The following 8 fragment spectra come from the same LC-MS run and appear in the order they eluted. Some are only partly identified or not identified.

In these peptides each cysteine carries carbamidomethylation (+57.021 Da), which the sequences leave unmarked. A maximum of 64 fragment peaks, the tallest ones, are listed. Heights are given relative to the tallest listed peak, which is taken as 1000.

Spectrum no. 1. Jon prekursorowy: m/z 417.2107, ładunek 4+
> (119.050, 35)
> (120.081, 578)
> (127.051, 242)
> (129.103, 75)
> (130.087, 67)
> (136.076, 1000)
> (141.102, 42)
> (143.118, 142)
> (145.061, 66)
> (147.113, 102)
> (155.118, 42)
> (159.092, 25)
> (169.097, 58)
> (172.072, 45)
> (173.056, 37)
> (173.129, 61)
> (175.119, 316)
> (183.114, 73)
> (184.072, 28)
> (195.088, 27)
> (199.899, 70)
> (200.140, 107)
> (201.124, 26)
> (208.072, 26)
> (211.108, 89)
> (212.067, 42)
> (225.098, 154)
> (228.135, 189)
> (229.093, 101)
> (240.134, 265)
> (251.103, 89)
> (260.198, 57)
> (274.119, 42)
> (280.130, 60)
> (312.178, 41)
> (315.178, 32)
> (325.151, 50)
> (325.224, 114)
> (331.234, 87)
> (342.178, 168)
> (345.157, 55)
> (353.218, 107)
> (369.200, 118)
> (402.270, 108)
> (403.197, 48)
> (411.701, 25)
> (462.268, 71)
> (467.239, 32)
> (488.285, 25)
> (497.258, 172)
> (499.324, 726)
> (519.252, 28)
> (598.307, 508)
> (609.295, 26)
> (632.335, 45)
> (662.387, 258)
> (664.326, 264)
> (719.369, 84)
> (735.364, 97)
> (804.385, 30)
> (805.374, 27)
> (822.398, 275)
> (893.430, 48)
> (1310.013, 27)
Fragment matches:
ion	m/z
y1	175.119
y2	312.178
y3	369.200
y4	497.258
y5	598.307
y6	735.364
y7	822.398
y7^2+	411.701
y8	893.430
b2	228.135
b3	342.178
y7-H2O	804.385
y7-NH3	805.374
b2-NH3	211.108
b3-NH3	325.151
b6-NH3	609.295
a2	200.140
immonium F	120.081
Best candidate: LNNIGNFASHTQGHR
Match confidence: 99%
Alternatives: none
Modifications: none; Molecular formula: C70H108N26O22; Stretches of unproven order: L1-N2, I4-F7

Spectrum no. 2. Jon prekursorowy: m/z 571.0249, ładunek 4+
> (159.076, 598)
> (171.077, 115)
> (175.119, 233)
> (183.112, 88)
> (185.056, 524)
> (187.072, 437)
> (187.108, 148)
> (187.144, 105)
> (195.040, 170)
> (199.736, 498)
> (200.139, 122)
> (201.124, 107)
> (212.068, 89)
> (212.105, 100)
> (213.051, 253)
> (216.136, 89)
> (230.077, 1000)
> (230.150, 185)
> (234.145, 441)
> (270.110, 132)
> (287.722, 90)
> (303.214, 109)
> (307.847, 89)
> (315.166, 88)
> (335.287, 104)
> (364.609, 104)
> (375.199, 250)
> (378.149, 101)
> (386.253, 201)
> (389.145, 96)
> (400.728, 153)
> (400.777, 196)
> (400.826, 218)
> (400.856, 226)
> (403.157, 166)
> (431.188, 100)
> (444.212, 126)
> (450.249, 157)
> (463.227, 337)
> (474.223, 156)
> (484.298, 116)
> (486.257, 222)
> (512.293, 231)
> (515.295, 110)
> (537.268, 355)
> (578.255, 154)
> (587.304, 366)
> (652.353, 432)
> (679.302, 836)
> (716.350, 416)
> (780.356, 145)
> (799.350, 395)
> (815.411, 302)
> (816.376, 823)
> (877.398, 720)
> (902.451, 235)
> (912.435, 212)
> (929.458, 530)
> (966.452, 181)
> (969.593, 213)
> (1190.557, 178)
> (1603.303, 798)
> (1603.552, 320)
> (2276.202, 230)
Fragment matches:
ion	m/z
y2	303.214
y3	450.249
y5	716.350
y7	966.452
b2	230.077
b4	444.212
b7	816.376
b8	929.458
y3-CH4SO	386.253
y4-CH4SO	515.295
y5-CH4SO	652.353
y6-CH4SO	815.411
y7-CH4SO	902.451
b2-H2O	212.068
b2-NH3	213.051
b7-NH3	799.350
b8-NH3	912.435
a3	315.166
internal TKED	474.223
internal KEDL	486.257
Best candidate: DNITKEDLVDATSYHEM(+15.99)RK
Match confidence: 90%
Alternatives: none
Modifications: oxidation on M17; Molecular formula: C95H153N27O36S; Protein match: Lysine--tRNA ligase (A0A3Q0KK01); Stretches of unproven order: D1-N2, I3-T4, K5-D7, V9-T12, S13-Y14, H15-E16, R18-K19

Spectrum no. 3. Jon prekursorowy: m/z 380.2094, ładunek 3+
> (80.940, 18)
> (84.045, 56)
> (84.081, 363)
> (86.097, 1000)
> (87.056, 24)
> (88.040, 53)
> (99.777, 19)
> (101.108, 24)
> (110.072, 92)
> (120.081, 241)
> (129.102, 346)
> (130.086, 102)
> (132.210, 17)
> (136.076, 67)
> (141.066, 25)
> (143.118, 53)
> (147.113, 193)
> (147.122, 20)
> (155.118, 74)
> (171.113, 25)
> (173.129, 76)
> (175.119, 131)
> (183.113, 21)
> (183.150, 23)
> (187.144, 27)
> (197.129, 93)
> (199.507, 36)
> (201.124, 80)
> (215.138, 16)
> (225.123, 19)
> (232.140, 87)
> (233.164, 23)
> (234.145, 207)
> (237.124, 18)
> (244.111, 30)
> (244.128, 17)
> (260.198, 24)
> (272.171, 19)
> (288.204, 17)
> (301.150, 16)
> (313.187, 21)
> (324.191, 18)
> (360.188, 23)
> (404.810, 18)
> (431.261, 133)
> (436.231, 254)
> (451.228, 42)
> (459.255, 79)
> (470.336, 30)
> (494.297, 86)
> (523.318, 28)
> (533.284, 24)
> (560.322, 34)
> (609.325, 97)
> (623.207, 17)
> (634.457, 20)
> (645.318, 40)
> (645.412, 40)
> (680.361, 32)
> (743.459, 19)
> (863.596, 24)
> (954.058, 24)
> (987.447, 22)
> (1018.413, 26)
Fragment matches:
ion	m/z
y1	147.113
y2	234.145
y4	494.297
y5	609.325
y6	680.361
b4	360.188
b5	459.255
b7	645.318
y1-H2O	129.102
y1-NH3	130.086
a5	431.261
internal VA-CO	143.118
internal VA	171.113
internal GSV	244.128
immonium K-NH3	84.081
immonium L/I	86.097
immonium D	88.040
immonium K	101.108
immonium F	120.081
Best candidate: SKGSVADLFSK
Match confidence: 99%
Alternatives: none
Modifications: none; Molecular formula: C50H83N13O17; Protein match: Golgi resident protein GCP60 (G4M014); Stretches of unproven order: S1-S4, L8-F9

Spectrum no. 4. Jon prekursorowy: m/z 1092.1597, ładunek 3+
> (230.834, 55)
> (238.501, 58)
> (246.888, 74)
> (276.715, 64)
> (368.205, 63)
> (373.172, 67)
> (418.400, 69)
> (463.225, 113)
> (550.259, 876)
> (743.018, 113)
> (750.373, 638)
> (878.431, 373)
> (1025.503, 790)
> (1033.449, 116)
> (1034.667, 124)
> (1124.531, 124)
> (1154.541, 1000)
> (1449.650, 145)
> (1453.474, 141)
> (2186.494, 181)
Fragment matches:
ion	m/z
y4	463.225
y5	550.259
y7	750.373
y8	878.431
y9	1025.503
y10	1154.541
b11	1124.531
internal PSTS	373.172
Best candidate: NAPSTSHTLNTPNNNDDNNVEFQSISSSNR
Match confidence: 90%
Alternatives: none
Modifications: none; Molecular formula: C131H204N44O55; Stretches of unproven order: N1-T11, P12-V20, S24-I25, S27-R30

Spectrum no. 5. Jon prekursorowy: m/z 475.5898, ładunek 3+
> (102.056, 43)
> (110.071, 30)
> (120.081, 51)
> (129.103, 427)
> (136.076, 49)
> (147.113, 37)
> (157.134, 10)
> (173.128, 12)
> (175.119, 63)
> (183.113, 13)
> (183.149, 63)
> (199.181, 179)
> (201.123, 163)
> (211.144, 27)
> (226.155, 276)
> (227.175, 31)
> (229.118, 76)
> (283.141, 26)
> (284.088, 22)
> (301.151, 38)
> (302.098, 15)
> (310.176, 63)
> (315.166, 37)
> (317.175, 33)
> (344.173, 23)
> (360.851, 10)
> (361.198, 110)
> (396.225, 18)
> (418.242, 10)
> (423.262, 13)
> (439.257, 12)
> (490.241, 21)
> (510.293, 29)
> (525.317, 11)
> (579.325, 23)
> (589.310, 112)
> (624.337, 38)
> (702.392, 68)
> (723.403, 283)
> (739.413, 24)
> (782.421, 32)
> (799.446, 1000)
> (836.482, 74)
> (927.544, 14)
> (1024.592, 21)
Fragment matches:
ion	m/z
y1	175.119
y2	361.198
y3	490.241
y4	589.310
y5	702.392
y6	799.446
y7	927.544
y8	1024.592
b2	229.118
y2-NH3	344.173
y6-NH3	782.421
a2	201.123
internal PI-CO	183.149
internal PI	211.144
internal PK	226.155
internal EGD-H2O	284.088
internal EGD	302.098
internal PIVE	439.257
immonium E	102.056
Best candidate: VEGDPKPIVEWR
Match confidence: 99%
Alternatives: none
Modifications: none; Molecular formula: C65H101N17O19; Protein match: Hemicentin-1 (A0A5K4FDL1); Stretches of unproven order: V1-E2, G3-D4
Probably co-isolated: IIVNSLYK, charge 2, m/z 475.29; its peaks: y1 147.113, b2 227.175, y2 310.176, y3 423.262, y4 510.293, y5 624.337, y6 723.403

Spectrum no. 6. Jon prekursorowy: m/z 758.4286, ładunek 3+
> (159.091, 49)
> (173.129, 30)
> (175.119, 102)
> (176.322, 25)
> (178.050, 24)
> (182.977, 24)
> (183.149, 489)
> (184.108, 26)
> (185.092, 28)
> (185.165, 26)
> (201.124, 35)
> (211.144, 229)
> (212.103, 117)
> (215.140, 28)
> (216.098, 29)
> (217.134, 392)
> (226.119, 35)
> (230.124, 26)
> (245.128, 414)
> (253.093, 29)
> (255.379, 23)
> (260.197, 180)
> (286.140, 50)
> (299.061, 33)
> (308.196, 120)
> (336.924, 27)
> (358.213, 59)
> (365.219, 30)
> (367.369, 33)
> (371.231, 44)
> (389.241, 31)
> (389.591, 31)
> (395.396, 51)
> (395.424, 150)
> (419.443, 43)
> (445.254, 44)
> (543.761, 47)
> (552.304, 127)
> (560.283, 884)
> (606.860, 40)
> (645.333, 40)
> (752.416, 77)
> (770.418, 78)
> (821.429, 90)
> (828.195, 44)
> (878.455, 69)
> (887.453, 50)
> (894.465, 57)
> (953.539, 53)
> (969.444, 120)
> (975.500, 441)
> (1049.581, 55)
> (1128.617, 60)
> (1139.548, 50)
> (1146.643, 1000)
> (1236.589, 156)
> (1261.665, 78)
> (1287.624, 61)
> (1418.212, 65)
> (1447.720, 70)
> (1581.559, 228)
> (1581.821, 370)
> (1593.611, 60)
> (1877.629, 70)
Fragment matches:
ion	m/z
y2	260.197
y3	389.241
y4	552.304
y6	752.416
y9	1049.581
y10	1146.643
y11	1261.665
b2	245.128
b3	358.213
y3-H2O	371.231
a2	217.134
internal PLP	308.196
internal PPIH	445.254
internal PPIHD	560.283
Best candidate: FPLPIPPIHDPPSLTVYEIK
Match confidence: 90%
Alternatives: none
Modifications: none; Molecular formula: C111H169N23O28; Stretches of unproven order: F1-P2, P4-H9, P12-L14, T15-V16, I19-K20

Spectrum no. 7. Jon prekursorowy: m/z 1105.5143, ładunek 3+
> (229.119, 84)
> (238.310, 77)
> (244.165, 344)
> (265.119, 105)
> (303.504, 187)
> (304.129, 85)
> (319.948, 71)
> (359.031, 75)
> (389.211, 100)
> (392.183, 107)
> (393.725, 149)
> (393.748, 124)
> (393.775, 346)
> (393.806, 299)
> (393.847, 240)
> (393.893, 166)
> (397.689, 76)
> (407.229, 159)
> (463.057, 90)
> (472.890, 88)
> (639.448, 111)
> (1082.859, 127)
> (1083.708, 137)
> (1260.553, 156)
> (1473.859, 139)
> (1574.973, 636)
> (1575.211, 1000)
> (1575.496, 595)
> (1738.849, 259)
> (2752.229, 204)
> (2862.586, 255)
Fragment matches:
ion	m/z
y2	244.165
y3	407.229
b2	229.119
b3	392.183
Best candidate: LDYTGIFDEDTGIHPGVQMWELDQFYPK
Match confidence: 60%
Alternatives: none

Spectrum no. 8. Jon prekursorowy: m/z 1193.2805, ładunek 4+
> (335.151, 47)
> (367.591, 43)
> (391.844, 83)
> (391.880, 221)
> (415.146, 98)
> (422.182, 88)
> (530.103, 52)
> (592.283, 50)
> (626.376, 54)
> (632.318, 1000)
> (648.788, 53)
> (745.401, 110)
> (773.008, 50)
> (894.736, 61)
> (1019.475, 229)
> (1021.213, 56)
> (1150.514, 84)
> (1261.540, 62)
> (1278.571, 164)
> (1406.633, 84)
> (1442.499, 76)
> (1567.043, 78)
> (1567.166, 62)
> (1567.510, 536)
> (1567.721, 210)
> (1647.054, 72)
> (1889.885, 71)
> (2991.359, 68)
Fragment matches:
ion	m/z
y2	335.151
y3	422.182
y5	632.318
y6	745.401
y8	1019.475
y9	1150.514
y10	1278.571
y11	1406.633
y15	1889.885
y10-NH3	1261.540
internal PSDD	415.146
Best candidate: NVEFACNFGQENQSPWFSPNIPSDDPLSWQQMNCLPLSCR
Match confidence: 60%
Alternatives: none

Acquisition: Origin (species): Schistosoma mansoni. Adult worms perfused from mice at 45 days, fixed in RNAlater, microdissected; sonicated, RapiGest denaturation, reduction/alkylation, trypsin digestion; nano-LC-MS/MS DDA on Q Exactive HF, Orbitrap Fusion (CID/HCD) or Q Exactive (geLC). Sample details: material: esophageal fragment; time: adult, 45 days after mouse infection. Digestion protease: trypsin.